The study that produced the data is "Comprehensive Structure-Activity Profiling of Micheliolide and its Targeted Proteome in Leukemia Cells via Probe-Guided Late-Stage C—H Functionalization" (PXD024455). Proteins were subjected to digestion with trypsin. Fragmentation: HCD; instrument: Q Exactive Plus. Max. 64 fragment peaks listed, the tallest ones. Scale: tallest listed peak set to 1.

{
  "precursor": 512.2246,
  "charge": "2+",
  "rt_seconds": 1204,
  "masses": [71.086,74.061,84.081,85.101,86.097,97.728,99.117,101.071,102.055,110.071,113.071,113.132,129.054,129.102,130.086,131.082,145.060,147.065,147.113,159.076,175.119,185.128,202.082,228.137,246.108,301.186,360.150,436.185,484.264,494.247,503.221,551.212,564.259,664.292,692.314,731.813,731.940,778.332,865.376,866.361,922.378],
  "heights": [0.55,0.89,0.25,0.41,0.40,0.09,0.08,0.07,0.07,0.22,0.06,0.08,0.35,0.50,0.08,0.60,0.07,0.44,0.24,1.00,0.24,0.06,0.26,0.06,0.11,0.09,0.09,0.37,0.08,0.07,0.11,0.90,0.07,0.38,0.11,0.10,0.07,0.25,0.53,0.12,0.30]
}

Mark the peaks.
| m/z | ion |
|---|---|
| 147.113 | y1 +K |
| 436.185 | y3 +C[Carbamidomethyl]E |
| 551.212 | y4 +D |
| 664.292 | y5 +I |
| 778.332 | y6 +N |
| 865.376 | y7 +S |
| 922.378 | y8 +G |
| 159.076 | b2 +TG |
| 246.108 | b3 +S |
| 360.150 | b4 +N |
| 129.102 | y1-18 |
| 130.086 | y1-17 |
| 74.061 | a1 |
| 131.082 | a2 |
| 503.221 | prec-18^2+ |
| 145.060 | int GS |
| 202.082 | int SN |
| 84.081 | imm(K-17) |
| 86.097 | imm(L/I) |
| 102.055 | imm(E) |

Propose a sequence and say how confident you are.
1. TGSNIDC[Carbamidomethyl]EK, 0.99

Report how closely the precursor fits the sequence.
The calculated value is m/z 512.2242, and the resulting error is +0.8 ppm.

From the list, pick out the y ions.
y1, y3, y4, y5, y6, y7 and y8.

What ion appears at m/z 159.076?
m/z: 159.076 | Ion: b2 | Description: the first 2 residues (TG), charge 1+

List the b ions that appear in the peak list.
b2, b3 and b4.